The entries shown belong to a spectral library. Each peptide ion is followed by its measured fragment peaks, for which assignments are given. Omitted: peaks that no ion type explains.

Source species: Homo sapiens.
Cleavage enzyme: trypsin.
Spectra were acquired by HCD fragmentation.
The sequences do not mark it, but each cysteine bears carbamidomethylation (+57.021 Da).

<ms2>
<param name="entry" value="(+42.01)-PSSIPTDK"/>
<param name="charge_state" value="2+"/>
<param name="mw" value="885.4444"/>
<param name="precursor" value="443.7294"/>
<mzs>112.08 129.10 130.09 140.07 147.11 199.11 209.09 227.10 262.14 296.12 314.13 363.19 409.21 427.22 460.24 660.36 747.39</mzs>
<intensities>100 16 12 2 23 12 7 9 10 16 21 5 8 6 62 16 42</intensities>
<assignment>"a1" "y1-H2O" "y1-NH3" "b1" "y1" "a2" "b2-H2O" "b2" "y2" "b3-H2O" "b3" "y3" "b4-H2O" "b4" "y4" "y6" "y7"</assignment>
</ms2>
Reliability: 99%

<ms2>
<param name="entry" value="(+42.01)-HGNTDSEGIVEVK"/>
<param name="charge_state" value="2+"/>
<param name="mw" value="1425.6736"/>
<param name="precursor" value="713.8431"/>
<mzs>102.05 110.07 129.10 130.09 147.11 152.08 180.08 201.12 228.17 229.12 237.10 246.18 323.15 351.14 357.21 375.22 474.29 567.22 704.84 840.31 925.40 953.40 1052.46 1181.51 1280.58</mzs>
<intensities>19 16 34 30 80 58 22 12 5 24 22 80 6 16 27 40 29 15 45 86 21 100 53 79 25</intensities>
<assignment>"imm E" "imm H" "y1-H2O" "y1-NH3" "y1" "a1" "b1" "VE-CO internal" "y2-H2O" "VE internal" "b2" "y2" "a3" "b3" "y3-H2O" "y3" "y4" "b5" "p-H2O++" "b8" "a9" "b9" "b10" "b11" "b12"</assignment>
</ms2>
Reliability: 99%